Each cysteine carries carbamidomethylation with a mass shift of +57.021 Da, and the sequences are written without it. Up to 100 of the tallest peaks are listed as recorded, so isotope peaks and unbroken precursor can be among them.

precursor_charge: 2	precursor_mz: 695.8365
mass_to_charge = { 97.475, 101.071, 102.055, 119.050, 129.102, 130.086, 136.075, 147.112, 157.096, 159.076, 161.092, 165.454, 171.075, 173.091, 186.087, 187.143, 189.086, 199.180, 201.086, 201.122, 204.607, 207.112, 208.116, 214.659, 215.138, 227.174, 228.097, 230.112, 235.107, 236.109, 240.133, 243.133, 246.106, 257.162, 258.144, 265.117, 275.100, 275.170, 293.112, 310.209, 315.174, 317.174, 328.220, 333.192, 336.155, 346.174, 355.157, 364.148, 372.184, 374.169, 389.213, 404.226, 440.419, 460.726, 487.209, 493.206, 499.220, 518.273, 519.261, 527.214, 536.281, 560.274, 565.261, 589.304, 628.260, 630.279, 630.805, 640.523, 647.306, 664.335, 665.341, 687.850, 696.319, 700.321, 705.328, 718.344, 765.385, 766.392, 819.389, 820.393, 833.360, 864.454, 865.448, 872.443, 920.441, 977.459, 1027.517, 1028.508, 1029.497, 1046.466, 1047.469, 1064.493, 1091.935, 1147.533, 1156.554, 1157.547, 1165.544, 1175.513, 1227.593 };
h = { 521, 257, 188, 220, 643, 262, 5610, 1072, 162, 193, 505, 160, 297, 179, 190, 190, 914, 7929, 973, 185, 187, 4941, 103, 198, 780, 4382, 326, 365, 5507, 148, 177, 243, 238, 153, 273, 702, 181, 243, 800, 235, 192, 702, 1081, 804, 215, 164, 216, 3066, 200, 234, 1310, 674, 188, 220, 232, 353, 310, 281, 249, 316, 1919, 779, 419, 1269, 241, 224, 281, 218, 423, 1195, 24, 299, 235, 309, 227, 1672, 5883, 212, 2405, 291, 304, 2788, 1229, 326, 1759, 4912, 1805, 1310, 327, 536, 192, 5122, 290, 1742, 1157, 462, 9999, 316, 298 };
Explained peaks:
101.071,Imm-Q
102.055,Imm-E
129.102,y(1)-H2O
130.086,y(1)-NH3
136.075,Imm-Y
147.112,y(1)
207.112,a(2)
208.116,a(2) isotope
235.107,b(2)
236.109,b(2) isotope
257.162,y(2)-H2O
258.144,y(2)-NH3
275.170,y(2)
336.155,a(3)
364.148,b(3)
372.184,y(3)-NH3
389.213,y(3)
499.220,a(4)
518.273,y(4)-H2O
527.214,b(4)
536.281,y(4)
647.306,y(5)-NH3
664.335,y(5)
665.341,y(5) isotope
765.385,y(6)
766.392,y(6) isotope
864.454,y(7)
1027.517,y(8)
1156.554,y(9)
1157.547,y(9) isotope
1227.593,y(10)
Peptide: YAEYVTQFNQK
Reliability: 99%
Molecular formula: C64H91N15O20
Precursor error: +1.4 ppm

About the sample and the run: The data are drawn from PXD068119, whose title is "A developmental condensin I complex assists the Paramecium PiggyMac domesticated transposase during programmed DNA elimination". The analysed material came from Paramecium tetraurelia. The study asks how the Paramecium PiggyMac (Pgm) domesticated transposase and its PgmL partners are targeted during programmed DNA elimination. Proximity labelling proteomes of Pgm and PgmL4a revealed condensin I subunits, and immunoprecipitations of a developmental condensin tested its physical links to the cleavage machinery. The digest was prepared with trypsin. The experiment used timsTOF Pro 2 as its mass spectrometer.